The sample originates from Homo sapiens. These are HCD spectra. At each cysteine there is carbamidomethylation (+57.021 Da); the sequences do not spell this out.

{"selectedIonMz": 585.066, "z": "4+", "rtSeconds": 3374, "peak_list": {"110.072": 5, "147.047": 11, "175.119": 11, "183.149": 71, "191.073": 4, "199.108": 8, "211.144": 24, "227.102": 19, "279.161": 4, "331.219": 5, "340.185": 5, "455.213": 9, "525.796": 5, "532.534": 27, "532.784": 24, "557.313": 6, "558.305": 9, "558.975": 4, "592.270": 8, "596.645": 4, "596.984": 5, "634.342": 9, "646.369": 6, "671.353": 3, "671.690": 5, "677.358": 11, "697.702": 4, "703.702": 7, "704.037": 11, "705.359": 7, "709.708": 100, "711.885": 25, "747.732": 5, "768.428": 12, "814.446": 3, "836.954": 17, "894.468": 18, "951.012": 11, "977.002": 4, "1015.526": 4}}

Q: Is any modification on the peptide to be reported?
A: Modifications to report: none.

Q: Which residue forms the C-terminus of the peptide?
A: Arginine [R].

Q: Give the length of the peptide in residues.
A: 19 residues in total.

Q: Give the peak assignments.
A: 175.119 (y1 +R) | 331.219 (y2 +R) | 557.313 (y4 +PE) | 279.161 (y4^2) | 814.446 (y6 +KE) | 525.796 (y8^2 +HV) | 646.369 (y10^2 +QL) | 711.885 (y11^2 +M) | 768.428 (y12^2 +I) | 836.954 (y13^2 +H) | 558.305 (y13^3) | 894.468 (y14^2 +D) | 596.645 (y14^3) | 951.012 (y15^2 +I) | 634.342 (y15^3) | 1015.526 (y16^2 +E) | 677.358 (y16^3) | 709.708 (y17^3 +P) | 532.534 (y17^4) | 211.144 (b2 +PL) | 183.149 (a2) | 199.108 (int. PE-28) | 227.102 (int. PE) | 340.185 (int. LPE) | 455.213 (int. PEID) | 592.270 (int. PEIDH) | 705.359 (int. PEIDHI) | 110.072 (Imm-H) | 532.784 (y17^4 iso1) | 596.984 (y14^3 iso1)

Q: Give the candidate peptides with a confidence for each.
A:
1. PLPEIDHIMQLHVKEPERR | secure, 99%